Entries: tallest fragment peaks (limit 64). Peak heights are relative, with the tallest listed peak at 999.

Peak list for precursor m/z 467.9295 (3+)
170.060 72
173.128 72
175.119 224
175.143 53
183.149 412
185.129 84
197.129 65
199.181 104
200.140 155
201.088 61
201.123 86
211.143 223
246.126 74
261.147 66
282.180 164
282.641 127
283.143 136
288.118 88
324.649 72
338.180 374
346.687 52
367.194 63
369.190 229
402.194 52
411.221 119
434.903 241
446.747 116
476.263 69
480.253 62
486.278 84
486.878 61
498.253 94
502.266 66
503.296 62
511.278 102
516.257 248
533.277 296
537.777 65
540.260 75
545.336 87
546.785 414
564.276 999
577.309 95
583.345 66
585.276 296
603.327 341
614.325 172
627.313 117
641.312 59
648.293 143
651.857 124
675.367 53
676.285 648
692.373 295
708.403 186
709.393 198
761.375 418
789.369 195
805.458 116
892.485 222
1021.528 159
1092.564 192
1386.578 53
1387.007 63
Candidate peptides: {"VPLAESLKPEYR": "99%"}
Modifications: none; Theoretical neutral mass: 1400.7664 Da; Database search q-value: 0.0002; Neutral mass: 1400.767 Da; Order taken from the database: P9-E10
Peak assignments:
  175.119 y1
  197.129 b2
  282.180 internal PLA
  282.641 y4^2
  288.118 internal AES
  338.180 y2
  346.687 y5^2
  411.221 internal PLAE
  434.903 y11^3
  446.747 y7^2
  498.253 internal PLAES
  502.266 y8-18^2
  511.278 y8^2
  537.777 y9-18^2
  546.785 y9^2
  564.276 y4
  603.327 y10^2
  614.325 b11^2
  651.857 y11^2
  692.373 y5
  805.458 y6
  892.485 y7
  1021.528 y8
  1092.564 y9

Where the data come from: The biological material was derived from Mustela nigripes. Sample details: material: semen (pooled by diet group); method: C18 nanoLC 60 min, Orbitrap Exploris 480, data-dependent acquisition. The protein sample was treated with trypsin for digestion.